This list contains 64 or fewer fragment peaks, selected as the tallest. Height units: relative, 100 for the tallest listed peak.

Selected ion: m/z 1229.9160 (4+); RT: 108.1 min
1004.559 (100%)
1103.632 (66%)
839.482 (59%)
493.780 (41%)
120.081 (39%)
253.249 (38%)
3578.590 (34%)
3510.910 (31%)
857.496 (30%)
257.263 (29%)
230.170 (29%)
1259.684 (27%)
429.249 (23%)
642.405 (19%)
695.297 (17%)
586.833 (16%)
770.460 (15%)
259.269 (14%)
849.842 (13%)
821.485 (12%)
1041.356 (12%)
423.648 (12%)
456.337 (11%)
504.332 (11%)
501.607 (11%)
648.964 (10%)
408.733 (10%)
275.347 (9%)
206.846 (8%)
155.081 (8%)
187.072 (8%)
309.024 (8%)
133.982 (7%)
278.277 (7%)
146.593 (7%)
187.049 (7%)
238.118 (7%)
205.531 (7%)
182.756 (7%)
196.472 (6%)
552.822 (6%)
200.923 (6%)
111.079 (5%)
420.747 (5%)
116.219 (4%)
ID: [TMT6plex]-LLADQSFVSSILASLPGVDPNDPSVK[TMT6plex]DLLASMQNQSESQK[TMT6plex] 60%
Neutral mass: 4915.635 Da
Fragment annotation:
  504.332 y2 +QK[TMT6plex]
  456.337 b2 +[TMT6plex]-LL
  642.405 b4 +AD
  770.460 b5 +Q
  857.496 b6 +S
  1004.559 b7 +F
  1103.632 b8 +V
  839.482 b6-H2O
  1259.684 b10-H2O
  155.081 int(PG)
  187.072 int(AD)
  120.081 imm F
  230.170 tag ion

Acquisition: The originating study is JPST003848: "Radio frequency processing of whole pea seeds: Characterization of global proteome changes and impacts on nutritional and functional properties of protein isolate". The origin of the sample is Lathyrus oleraceus subsp. oleraceus. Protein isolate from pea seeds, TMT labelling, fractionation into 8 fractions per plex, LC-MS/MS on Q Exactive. Cleavage enzyme: trypsin. Source instrument: Q Exactive.